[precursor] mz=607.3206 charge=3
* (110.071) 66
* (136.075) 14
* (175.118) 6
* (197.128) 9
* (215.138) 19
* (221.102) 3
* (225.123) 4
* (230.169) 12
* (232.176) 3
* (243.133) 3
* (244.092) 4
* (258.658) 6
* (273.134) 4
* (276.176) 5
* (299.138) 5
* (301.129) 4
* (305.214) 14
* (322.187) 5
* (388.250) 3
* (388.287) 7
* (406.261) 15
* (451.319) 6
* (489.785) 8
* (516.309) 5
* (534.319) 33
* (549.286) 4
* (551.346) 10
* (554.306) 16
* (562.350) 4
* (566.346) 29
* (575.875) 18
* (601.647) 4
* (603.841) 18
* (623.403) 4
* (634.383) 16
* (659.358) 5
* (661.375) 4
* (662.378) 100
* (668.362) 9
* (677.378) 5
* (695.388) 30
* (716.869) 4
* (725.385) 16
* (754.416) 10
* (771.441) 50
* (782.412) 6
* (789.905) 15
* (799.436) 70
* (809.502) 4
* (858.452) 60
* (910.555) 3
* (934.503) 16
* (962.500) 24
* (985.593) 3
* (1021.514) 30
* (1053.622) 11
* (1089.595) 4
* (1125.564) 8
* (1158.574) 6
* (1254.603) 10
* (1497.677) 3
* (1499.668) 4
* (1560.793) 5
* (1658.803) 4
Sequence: (+304.21)-TQQHYYEK(+304.21)D (prob. 0.99)
Elemental formula: C69[13C]14H124N16[15N]4O25 | Calculated mass: 1818.9398 Da | Precursor error: +0.1 ppm | Matched intensity: 69% | Bond coverage: 7 of 8 | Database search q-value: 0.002 | Peptide ends: one end was not made by the enzyme | Residues whose order the peaks leave open: K8-D9
Fragment assignments: {"566.346": "y2", "695.388": "y3", "858.452": "y4", "1021.514": "y5", "1158.574": "y6", "406.261": "b1", "534.319": "b2", "662.378": "b3", "799.436": "b4", "962.500": "b5", "1125.564": "b6", "1254.603": "b7", "677.378": "y3-H2O", "516.309": "b2-H2O", "782.412": "b4-NH3", "634.383": "a3", "771.441": "a4", "934.503": "a5", "601.647": "precursor-NH3(3+)", "273.134": "internal-HY-CO", "301.129": "internal-HY", "562.350": "internal-EK(+304.21)", "110.071": "imm(H)", "136.075": "imm(Y)", "305.214": "tag ion"}

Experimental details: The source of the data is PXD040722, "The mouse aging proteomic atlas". The sample under study is from Mus musculus. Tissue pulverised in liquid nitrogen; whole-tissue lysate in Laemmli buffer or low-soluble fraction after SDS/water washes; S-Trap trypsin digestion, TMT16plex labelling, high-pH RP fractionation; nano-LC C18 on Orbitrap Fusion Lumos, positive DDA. Recorded for this sample: strain: C57BL/6J; genotype: wild type; mixed in run: ages 6, 15, 24 and 30 months. Peptides were generated by digestion with trypsin. Acquired on Orbitrap Fusion Lumos.